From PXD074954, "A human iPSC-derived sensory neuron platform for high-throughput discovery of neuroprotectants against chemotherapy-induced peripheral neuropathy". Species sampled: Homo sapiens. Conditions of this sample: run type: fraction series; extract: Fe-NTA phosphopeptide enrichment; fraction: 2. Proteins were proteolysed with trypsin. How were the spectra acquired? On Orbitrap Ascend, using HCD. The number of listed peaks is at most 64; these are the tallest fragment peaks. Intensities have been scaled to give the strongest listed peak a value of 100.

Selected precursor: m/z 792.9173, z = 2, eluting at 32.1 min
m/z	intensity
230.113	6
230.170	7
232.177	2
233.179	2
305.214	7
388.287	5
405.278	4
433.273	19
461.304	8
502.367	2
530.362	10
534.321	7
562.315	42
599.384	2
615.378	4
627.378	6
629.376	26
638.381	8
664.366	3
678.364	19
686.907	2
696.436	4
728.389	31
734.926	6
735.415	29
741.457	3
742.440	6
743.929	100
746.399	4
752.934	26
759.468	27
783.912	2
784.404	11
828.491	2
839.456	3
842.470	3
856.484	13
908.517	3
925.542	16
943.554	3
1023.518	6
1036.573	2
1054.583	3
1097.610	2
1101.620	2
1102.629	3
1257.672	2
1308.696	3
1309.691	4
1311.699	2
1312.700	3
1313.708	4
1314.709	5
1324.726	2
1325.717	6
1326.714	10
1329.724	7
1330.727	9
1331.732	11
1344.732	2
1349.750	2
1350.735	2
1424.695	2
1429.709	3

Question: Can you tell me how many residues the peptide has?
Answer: It has 8 residues.

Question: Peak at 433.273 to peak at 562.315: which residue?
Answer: A residue mass of 129.043, that of glutamate (E), matches the observed gap of 129.042.

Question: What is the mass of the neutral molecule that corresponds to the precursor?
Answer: Subtract 1.00728 from the m/z and multiply the result by 2: 1583.820 Da.

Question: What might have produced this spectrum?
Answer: [+304.2071]-QEPS[+79.9663]PK[+304.2071]PN (0.99)

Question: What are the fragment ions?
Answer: 230.113 = y2 | 759.468 = y4 | 1023.518 = y6 | 433.273 = b1 | 562.315 = b2 | 678.364 = b6^2 | 741.457 = y4-18 | 742.440 = y4-17 | 828.491 = y5-98 | 925.542 = y6-98 | 1054.583 = y7-98 | 728.389 = b4-98 | 629.376 = b6-98^2 | 405.278 = a1 | 534.321 = a2 | 743.929 = prec-98^2 | 783.912 = prec-18^2 | 784.404 = prec-17^2 | 502.367 = int PK[+304.2071]-28 | 530.362 = int PK[+304.2071] | 305.214 = cleaved tag

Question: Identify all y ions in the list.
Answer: y2, y4 and y6.